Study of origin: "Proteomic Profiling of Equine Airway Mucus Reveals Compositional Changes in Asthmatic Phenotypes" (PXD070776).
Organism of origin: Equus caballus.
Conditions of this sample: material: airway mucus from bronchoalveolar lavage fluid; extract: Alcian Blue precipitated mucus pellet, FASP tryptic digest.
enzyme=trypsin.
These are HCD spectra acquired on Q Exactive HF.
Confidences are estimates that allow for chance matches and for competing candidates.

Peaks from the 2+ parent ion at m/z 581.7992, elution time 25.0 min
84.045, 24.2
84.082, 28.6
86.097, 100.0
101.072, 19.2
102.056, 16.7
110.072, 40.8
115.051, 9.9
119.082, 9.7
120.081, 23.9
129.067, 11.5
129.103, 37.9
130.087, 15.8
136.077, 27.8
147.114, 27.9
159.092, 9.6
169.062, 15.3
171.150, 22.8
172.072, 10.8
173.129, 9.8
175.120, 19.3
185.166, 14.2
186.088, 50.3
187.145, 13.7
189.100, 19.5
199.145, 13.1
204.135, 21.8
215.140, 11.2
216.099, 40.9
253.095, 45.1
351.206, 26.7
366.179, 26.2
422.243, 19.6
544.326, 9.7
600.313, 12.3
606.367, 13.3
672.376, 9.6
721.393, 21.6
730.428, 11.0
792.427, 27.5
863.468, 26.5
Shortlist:
1. GGGQAAN(deam)ALAFGK (99%)
Modified residues: deamidation on N7; Theoretical neutral mass: 1161.5778 Da; Mass error: +5.2 ppm; Explained intensity: 50%; Bonds covered: 10 of 12; Protein: Fc gamma binding protein (FCGBP, A0A3Q2I7S8); Position in protein: 721-733; Species: Equus caballus; Residues the ladder does not order: A8-L9
Matched peaks:
* 86.097 = L/I immonium
* 129.103 = y1-H2O
* 84.082 = K-NH3 immonium
* 147.114 = y1
* 792.427 = y8
* 351.206 = y3
* 863.468 = y9
* 84.045 = Q-NH3 immonium
* 120.081 = F immonium
* 204.135 = y2
* 721.393 = y7
* 422.243 = y4
* 101.072 = Q immonium
* 130.087 = y1-NH3
* 606.367 = y6
* 172.072 = b3
* 115.051 = b2